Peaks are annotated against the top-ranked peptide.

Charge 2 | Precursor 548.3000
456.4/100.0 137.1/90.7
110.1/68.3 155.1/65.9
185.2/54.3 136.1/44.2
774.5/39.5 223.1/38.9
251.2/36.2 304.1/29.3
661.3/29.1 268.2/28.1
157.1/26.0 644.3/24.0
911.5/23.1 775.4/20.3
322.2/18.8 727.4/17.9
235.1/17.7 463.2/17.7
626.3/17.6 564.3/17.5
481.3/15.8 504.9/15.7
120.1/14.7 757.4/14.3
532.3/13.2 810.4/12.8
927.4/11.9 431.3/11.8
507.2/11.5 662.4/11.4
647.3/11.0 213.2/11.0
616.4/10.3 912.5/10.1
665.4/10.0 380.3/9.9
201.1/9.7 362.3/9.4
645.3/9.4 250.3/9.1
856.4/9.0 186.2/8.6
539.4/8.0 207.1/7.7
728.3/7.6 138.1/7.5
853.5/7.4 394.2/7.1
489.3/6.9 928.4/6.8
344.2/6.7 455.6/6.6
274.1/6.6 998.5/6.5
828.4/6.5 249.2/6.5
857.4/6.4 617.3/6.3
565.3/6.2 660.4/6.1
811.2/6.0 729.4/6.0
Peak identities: [(155.1, "y1"), (268.2, "y2"), (431.3, "y3"), (532.3, "y4"), (661.3, "y5"), (774.5, "y6"), (911.5, "y7"), (456.4, "y7^2"), (504.9, "y8^2"), (185.2, "b2"), (322.2, "b3"), (564.3, "b5"), (665.4, "b6"), (828.4, "b7"), (137.1, "y1-H2O"), (250.3, "y2-H2O"), (251.2, "y2-NH3"), (757.4, "y6-NH3"), (304.1, "b3-H2O"), (647.3, "b6-H2O"), (810.4, "b7-H2O"), (157.1, "a2"), (539.4, "parent-H2O^2"), (110.1, "H immonium"), (136.1, "Y immonium"), (565.3, "b5 isotope"), (662.4, "y5 isotope"), (775.4, "y6 isotope"), (811.2, "b7-H2O isotope"), (912.5, "y7 isotope")]
Call: SPHIETYLK[Label:13C(6)15N(2)] - 0.99
Calculated monoisotopic mass: 1094.5852 Da | Precursor error: +0.3 ppm | Cleavages seen: 8 of 8 | Organism: Homo sapiens | Residues whose order the peaks leave open: none

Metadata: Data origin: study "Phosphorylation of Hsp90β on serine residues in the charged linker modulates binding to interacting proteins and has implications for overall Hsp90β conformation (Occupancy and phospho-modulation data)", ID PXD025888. Species: Homo sapiens. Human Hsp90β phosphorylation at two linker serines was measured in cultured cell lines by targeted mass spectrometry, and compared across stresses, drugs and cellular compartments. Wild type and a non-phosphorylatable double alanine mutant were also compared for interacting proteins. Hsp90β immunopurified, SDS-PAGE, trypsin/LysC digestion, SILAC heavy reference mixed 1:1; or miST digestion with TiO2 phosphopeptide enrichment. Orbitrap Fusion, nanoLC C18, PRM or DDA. Instrument | Orbitrap Fusion. Fragment m/z values are accurate only to about 0.5.